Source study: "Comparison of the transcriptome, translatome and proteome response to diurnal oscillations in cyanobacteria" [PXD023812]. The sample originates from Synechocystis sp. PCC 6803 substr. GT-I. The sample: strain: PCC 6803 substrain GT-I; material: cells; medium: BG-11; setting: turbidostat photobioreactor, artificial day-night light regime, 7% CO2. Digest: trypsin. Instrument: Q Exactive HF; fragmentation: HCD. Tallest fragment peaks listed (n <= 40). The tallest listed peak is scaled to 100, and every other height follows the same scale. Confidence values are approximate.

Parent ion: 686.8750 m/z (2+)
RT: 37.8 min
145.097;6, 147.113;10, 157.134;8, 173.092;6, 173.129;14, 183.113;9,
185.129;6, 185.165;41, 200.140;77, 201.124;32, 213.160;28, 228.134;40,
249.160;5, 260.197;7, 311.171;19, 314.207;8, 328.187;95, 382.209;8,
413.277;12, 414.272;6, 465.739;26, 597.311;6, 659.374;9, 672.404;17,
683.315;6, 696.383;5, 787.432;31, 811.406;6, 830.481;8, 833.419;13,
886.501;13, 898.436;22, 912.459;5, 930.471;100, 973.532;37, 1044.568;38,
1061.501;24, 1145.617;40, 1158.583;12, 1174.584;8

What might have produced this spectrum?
{"NLTASVDGNQILK": "99%"}

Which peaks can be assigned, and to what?
147.113: y1, 260.197: y2, 672.404: y6, 787.432: y7, 886.501: y8, 973.532: y9, 1044.568: y10, 1145.617: y11, 228.134: b2, 311.171: b3-H2O, 382.209: b4-H2O, 200.140: a2, 145.097: int. TA-CO, 173.092: int. TA
Likely co-fragmented peptide: VIDIPPQSC[+57.0215]ITK (2+, m/z 685.87): 213.160: b2, 328.187: b3, 833.419: y7, 930.471: y8, 1158.583: y10